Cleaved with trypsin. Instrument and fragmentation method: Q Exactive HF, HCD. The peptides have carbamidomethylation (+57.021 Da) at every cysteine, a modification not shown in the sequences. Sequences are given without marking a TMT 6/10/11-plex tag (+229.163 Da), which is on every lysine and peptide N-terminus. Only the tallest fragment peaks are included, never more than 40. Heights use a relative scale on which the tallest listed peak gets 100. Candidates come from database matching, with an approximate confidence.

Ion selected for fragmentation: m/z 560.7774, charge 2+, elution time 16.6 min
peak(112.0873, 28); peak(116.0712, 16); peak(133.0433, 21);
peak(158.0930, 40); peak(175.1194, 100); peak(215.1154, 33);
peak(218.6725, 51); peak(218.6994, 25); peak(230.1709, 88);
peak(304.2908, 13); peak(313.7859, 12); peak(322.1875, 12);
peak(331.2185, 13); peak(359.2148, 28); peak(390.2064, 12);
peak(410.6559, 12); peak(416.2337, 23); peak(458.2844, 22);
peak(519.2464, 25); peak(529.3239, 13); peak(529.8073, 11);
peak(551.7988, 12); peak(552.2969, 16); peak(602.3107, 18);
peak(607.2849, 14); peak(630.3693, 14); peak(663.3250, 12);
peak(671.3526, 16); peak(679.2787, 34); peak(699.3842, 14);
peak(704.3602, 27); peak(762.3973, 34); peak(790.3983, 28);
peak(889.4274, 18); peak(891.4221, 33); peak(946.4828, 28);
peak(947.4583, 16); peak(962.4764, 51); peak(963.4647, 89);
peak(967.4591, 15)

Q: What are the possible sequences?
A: CECPLGR (good)

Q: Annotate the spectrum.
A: immonium R-NH3 (112.09), immonium C(cam) (133.04), y1-NH3 (158.09), y1 (175.12), y2-NH3 (215.12), intact tag (230.17), b1 (390.21), b2 (519.25), y5 (602.31), b3 (679.28), b5 (889.43)